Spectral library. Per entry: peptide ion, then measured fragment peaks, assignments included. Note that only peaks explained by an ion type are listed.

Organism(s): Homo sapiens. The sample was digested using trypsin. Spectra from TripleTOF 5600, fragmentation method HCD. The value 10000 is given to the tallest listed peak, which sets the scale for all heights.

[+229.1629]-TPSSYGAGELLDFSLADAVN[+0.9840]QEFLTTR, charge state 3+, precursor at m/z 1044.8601
120.080 3221 [imm. F]
136.075 1787 [imm. Y]
175.118 3305 [y1]
230.169 10000 [intact tag]
258.109 915 [int(AGE)]
300.155 973 [int(GEL)]
331.217 2732 [b1]
342.204 862 [int(LLD)]
357.174 754 [int(ADAV)]
359.205 915 [y3-H2O]
373.136 824 [int(N[+0.9840]QE)]
377.214 1179 [y3]
490.301 803 [y4]
515.302 843 [b3]
584.319 839 [b4-H2O]
602.334 2633 [b4]
637.364 1501 [y5]
765.398 2243 [b5]
822.416 3204 [b6]
865.456 1183 [a7]
893.455 2363 [b7]
894.463 3510 [y7]
950.474 2974 [b8]
1009.494 1702 [y8]
1051.515 1172 [a9]
1079.511 4985 [b9]
1179.590 1271 [y10]
1192.597 2191 [b10]
1294.609 981 [y11]
1365.643 1272 [y12]
Match probability: 98%